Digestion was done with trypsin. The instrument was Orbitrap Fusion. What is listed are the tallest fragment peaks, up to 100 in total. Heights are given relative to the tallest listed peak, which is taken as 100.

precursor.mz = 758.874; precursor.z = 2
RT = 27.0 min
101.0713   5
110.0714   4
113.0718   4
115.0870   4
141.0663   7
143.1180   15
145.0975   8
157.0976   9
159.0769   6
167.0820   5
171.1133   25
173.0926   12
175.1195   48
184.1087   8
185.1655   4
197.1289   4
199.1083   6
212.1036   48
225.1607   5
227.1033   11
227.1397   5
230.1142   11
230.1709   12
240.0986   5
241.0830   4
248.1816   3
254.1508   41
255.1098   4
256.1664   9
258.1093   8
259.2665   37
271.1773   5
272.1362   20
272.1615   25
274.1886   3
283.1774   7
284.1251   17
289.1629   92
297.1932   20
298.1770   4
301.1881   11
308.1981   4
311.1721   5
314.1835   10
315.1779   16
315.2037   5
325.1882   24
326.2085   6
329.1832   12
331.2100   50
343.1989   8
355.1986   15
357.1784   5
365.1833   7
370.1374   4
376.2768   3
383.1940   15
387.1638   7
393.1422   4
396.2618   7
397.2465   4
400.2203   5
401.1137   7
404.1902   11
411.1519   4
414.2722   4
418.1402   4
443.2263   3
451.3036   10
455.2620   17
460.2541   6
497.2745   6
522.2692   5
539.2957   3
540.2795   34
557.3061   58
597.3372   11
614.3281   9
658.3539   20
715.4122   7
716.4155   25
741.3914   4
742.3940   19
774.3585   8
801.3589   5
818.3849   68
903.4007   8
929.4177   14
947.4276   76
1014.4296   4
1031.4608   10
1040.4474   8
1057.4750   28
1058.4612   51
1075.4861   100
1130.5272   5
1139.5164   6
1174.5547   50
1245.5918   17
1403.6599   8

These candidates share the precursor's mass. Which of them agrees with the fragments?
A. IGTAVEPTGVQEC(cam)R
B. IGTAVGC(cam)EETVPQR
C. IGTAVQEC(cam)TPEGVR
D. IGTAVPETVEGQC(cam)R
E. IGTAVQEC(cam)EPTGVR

Select C (IGTAVQEC(cam)TPEGVR). How many b and y ions does each candidate match? 8 for A, 8 for B, 15 for C, 8 for D and 13 for E.

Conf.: confident, 99%
Fragment assignments: imm Q at 101.0713, internal-GT-H2O at 141.0663, a(2) at 143.1180, internal-TA-CO at 145.0975, internal-GV at 157.0976, internal-GT at 159.0769, b(2) at 171.1133, internal-TA at 173.0926, y(1) at 175.1195, internal-TP at 199.1083, internal-GTA-H2O at 212.1036, internal-PE at 227.1033, internal-GTA at 230.1142, internal-QE-H2O at 240.0986, b(3)-H2O at 254.1508, internal-QE at 258.1093, b(3) at 272.1615, y(2) at 274.1886, internal-PEG at 284.1251, y(3)-NH3 at 314.1835, a(4) at 315.2037, b(4)-H2O at 325.1882, internal-GTAV at 329.1832, y(3) at 331.2100, b(4) at 343.1989, internal-VQE at 357.1784, internal-PEGV at 383.1940, internal-TAVQ at 400.2203, internal-QEC(cam) at 418.1402, y(4)-NH3 at 443.2263, y(4) at 460.2541, y(5)-H2O at 539.2957, y(5)-NH3 at 540.2795, y(5) at 557.3061, y(6) at 658.3539, y(7)-NH3 at 801.3589, y(7) at 818.3849, y(8)-H2O at 929.4177, y(8) at 947.4276, y(9)-H2O at 1057.4750, y(9)-NH3 at 1058.4612, y(9) at 1075.4861, y(10) at 1174.5547, y(11) at 1245.5918, y(13) at 1403.6599